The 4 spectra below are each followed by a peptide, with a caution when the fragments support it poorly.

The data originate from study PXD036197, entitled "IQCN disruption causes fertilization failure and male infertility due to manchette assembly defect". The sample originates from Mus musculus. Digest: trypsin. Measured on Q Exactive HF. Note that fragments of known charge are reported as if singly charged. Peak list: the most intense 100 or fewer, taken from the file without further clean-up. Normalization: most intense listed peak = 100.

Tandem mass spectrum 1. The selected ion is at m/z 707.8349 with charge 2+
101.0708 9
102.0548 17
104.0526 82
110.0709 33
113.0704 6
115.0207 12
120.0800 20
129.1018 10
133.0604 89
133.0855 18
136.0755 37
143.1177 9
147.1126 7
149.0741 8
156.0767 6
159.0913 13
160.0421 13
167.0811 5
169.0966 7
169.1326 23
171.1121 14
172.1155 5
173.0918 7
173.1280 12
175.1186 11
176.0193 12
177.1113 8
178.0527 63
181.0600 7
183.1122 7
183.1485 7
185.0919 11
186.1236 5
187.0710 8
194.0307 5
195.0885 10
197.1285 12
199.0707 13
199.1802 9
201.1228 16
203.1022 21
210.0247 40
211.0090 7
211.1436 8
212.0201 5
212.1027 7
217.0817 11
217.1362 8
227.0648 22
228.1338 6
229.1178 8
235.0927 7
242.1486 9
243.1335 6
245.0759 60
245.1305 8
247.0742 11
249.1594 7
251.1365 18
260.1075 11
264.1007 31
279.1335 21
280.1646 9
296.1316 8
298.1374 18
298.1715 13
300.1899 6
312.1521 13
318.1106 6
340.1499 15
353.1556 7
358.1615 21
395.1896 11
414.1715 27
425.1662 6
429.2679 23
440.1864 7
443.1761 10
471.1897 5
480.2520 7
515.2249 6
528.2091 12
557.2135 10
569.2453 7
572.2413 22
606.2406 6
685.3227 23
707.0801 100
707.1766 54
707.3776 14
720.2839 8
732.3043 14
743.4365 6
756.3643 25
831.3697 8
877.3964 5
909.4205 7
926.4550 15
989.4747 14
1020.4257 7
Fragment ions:
133.06  y1 +N
414.17  y4 +HGS
515.22  y5 +T
572.24  y6 +G
685.32  y7 +I
756.36  y8 +A
926.46  y10 +GL
245.08  b2 +ED
358.16  b3 +L
227.06  b2-H2O
340.15  b3-H2O
471.19  b4-H2O
528.21  b5-H2O
102.05  a1
217.08  a2
242.15  internal GLA
353.16  internal GTHG
104.05  immonium M
110.07  immonium H
Peptide: EDLMGLAIGTHGSN
Reliability: 99%
Lower-ranked matches: none close
Elemental formula: C58H95N17O22S; Calculated mass: 1413.6558 Da; Bonds covered: 9 of 13; Protein's organism: Mus musculus; Order not fixed by the main ion series: E1-D2, G5-L6, H11-S13

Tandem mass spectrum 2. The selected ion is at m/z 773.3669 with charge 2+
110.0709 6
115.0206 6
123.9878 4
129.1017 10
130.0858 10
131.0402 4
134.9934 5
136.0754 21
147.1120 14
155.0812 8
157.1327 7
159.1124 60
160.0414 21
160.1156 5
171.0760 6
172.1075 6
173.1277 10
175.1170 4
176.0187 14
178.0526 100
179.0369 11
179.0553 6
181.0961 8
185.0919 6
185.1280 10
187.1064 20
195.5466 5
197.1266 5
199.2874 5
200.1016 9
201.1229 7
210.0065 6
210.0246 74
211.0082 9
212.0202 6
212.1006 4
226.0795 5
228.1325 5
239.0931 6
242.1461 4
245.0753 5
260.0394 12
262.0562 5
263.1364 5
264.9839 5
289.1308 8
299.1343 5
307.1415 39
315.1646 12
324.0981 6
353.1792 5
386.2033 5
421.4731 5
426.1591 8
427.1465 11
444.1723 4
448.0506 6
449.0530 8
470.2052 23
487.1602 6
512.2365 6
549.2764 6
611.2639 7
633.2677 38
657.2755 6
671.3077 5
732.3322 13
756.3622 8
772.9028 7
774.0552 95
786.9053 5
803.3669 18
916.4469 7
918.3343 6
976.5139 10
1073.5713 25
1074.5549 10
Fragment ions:
147.11  y1 +K
307.14  y2 +C(cam)
470.21  y3 +Y
633.27  y4 +Y
732.33  y5 +V
803.37  y6 +A
916.45  y7 +L
187.11  b2 +SV
315.16  b3 +Q
386.20  b4 +A
129.10  y1-H2O
130.09  y1-NH3
289.13  y2-H2O
671.31  y11-H2O 2+
159.11  a2
444.17  internal QAED
487.16  internal YYC(cam)
136.08  immonium Y
160.12  a2 M+1
Peptide: SVQAEDLAVYYC(cam)K
Reliability: 99%
Lower-ranked matches: none close
Elemental formula: C68H104N16O23S; Calculated mass: 1544.7181 Da; Bonds covered: 10 of 12; Order not fixed by the main ion series: S1-V2, E5-D6

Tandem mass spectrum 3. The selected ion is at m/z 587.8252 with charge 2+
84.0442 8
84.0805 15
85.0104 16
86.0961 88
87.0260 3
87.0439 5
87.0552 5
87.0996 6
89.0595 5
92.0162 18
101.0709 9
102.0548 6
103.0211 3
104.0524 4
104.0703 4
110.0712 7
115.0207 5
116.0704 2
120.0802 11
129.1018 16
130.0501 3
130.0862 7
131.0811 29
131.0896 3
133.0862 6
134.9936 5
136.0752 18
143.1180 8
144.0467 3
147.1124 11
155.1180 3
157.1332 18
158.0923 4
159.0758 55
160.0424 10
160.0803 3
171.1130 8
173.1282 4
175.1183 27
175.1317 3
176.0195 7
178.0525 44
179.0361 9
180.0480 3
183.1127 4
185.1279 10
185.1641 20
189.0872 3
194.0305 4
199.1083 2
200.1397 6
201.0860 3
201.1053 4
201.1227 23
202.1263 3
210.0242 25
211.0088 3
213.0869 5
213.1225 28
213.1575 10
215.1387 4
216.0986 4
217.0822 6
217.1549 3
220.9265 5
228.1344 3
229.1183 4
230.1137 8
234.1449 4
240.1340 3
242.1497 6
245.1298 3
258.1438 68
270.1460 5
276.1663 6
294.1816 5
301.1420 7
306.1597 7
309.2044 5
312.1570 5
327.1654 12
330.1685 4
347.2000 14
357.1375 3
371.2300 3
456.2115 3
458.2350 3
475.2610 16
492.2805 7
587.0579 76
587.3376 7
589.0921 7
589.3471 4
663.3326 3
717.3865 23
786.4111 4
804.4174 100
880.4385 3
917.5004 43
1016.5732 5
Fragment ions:
175.12  y1 +R
276.17  y2 +T
347.20  y3 +A
475.26  y4 +Q
717.39  y6 +EL
804.42  y7 +S
917.50  y8 +L
1016.57  y9 +V
159.08  b2 +SA
258.14  b3 +V
371.23  b4 +L
158.09  y1-NH3
458.24  y4-NH3
786.41  y7-H2O
240.13  b3-H2O
131.08  a2
143.12  internal AV-CO
171.11  internal AV
173.13  internal LS-CO
183.11  internal LS-H2O
185.16  internal VL-CO
189.09  internal SE-CO
201.12  internal LS
213.16  internal VL
217.08  internal SE
242.15  internal LQ
84.04  immonium E-H2O
86.10  immonium L/I
101.07  immonium Q
102.05  immonium E
160.08  b2 M+1
202.13  internal LS M+1
Peptide: SAVLSELQATR
Reliability: 99%
Lower-ranked matches: none close
Elemental formula: C49H87N15O18; Calculated mass: 1173.6354 Da; Bonds covered: 8 of 10; Protein's organism: Mus musculus; Order not fixed by the main ion series: S1-A2, E6-L7

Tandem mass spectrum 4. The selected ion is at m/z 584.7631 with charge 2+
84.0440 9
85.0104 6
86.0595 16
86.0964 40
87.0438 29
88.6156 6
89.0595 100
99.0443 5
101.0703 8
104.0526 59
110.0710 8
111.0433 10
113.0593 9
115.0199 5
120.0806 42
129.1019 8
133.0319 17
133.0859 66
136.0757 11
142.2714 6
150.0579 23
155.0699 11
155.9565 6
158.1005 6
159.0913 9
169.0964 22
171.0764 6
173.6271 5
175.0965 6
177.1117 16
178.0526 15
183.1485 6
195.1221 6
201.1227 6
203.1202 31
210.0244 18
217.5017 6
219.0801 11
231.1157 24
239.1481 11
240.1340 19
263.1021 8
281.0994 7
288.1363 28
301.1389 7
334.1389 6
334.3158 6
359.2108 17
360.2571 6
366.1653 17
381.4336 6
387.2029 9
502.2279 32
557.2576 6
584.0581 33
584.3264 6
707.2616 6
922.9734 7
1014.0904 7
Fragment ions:
150.06  y1 +M
281.10  y2 +M
231.12  b2 +MV
288.14  b3 +G
387.20  b4 +V
203.12  a2
359.21  a4
240.13  internal PAA
334.14  internal AFD
502.23  internal PAAFD
104.05  immonium M
120.08  immonium F
Peptide: MVGVPAAFDMM
Reliability: 75%
Lower-ranked matches: none close